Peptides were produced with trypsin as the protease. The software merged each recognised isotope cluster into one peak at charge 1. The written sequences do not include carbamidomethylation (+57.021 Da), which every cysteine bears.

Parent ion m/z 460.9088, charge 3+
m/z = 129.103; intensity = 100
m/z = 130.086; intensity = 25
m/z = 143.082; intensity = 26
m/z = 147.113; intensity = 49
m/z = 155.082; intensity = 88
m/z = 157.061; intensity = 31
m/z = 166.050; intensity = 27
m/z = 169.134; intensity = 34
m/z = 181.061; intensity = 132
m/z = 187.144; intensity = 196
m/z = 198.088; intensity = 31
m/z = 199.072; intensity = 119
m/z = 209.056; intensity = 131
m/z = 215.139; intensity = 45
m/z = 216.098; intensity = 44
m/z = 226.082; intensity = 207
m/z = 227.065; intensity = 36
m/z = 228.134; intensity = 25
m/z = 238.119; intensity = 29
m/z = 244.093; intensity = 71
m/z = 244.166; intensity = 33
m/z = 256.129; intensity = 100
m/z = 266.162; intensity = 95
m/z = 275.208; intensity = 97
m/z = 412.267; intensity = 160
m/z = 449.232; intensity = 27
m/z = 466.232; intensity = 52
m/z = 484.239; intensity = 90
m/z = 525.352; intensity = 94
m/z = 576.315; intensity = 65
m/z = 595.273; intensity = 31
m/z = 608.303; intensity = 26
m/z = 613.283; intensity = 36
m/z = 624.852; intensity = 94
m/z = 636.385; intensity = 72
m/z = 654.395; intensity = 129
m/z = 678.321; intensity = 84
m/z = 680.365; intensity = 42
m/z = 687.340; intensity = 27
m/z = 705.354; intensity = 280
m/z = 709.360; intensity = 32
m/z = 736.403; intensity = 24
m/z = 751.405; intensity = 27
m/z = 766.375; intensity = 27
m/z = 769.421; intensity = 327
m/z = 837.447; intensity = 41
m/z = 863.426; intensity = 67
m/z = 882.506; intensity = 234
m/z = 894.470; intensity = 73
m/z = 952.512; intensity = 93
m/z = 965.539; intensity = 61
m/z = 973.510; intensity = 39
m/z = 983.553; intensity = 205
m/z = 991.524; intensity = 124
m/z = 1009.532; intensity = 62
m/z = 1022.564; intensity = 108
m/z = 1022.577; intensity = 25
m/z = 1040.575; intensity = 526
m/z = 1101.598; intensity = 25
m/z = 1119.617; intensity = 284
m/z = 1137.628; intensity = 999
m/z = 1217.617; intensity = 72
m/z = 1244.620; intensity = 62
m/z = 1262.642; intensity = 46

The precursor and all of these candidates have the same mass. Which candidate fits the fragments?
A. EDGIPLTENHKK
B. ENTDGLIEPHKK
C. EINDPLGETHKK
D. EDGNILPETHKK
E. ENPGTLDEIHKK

Result: E, ENPGTLDEIHKK.

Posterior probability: 99%
Peak identities:
| m/z | ion |
|---|---|
| 1137.628 | y10+ |
| 1040.575 | y9+ |
| 769.421 | y6+ |
| 1119.617 | y10-H2O+ |
| 882.506 | y7+ |
| 226.082 | b2-H2O+ |
| 983.553 | y8+ |
| 187.144 | internal TL-CO |
| 412.267 | y3+ |
| 654.395 | y5+ |
| 1022.564 | y9-H2O+ |
| 256.129 | internal PGT |
| 129.103 | y1-H2O+ |
| 275.208 | y2+ |
| 266.162 | internal HK |
| 525.352 | y4+ |
| 484.239 | internal PGTLD |
| 155.082 | internal PG |
| 636.385 | y5-H2O+ |
| 244.093 | b2+ |
| 965.539 | y8-H2O+ |
| 147.113 | y1+ |
| 215.139 | internal TL |
| 216.098 | a2+ |
| 227.065 | b2-NH3+ |
| 613.283 | internal PGTLDE |
| 595.273 | b6-NH3+ |
| 238.119 | internal PGT-H2O |
| 751.405 | y6-H2O+ |
| 130.086 | y1-NH3+ |